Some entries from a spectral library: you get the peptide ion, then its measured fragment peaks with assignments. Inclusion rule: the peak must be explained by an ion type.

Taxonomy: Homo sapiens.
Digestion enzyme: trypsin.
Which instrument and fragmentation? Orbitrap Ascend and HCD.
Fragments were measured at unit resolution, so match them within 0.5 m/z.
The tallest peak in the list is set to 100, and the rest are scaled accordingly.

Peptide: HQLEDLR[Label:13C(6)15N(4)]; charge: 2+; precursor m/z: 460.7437
167.1 : 23 (y1-H2O); 185.1 : 39 (y1); 249.1 : 44 (b2-NH3); 266.0 : 27 (b2); 280.1 : 16 (y2-H2O);
298.2 : 100 (y2); 361.3 : 15 (b3-H2O); 413.1 : 14 (y3); 451.6 : 19 (p-H2O++); 542.2 : 11 (y4);
623.4 : 18 (b5); 655.4 : 50 (y5); 736.4 : 12 (b6); 783.6 : 46 (y6); 784.5 : 13 (y6 M+1)
ID confidence: 99%